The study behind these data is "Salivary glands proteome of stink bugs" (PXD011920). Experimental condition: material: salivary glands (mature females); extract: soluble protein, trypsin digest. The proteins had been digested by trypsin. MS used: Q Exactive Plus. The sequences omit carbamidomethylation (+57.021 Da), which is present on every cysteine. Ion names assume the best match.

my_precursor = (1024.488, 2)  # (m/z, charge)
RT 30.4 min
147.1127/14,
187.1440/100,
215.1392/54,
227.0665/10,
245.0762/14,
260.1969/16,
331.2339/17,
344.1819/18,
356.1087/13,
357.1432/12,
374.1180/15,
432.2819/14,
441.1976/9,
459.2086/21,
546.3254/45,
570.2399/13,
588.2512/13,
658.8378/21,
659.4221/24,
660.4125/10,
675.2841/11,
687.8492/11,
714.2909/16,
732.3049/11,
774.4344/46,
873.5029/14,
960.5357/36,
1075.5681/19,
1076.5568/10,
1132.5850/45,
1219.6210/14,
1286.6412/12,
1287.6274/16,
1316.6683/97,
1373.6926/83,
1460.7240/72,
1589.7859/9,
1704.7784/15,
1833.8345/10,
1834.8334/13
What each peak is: y1 at 147.1127 | a2 at 187.1440 | b2 at 215.1392 | internal-ED-H2O at 227.0665 | internal-ED at 245.0762 | y2 at 260.1969 | y3 at 331.2339 | b3 at 344.1819 | internal-EDE-H2O at 356.1087 | internal-PSGD at 357.1432 | internal-EDE at 374.1180 | y4 at 432.2819 | b4-H2O at 441.1976 | b4 at 459.2086 | y5 at 546.3254 | b5-H2O at 570.2399 | b5 at 588.2512 | y13 2+ at 658.8378 | b6 at 675.2841 | b7-H2O at 714.2909 | b7 at 732.3049 | y7 at 774.4344 | y8 at 873.5029 | y9 at 960.5357 | y10 at 1075.5681 | y11 at 1132.5850 | y12 at 1219.6210 | y13 at 1316.6683 | y14 at 1373.6926 | y15 at 1460.7240 | y17 at 1704.7784 | y18 at 1833.8345 | y18 M+1 at 1834.8334
Suggested sequence: TIEDESGPSGDSVDINTALK (confidence 0.99)
Monoisotopic mass: 2046.9593 Da
Bond coverage: 17 of 19
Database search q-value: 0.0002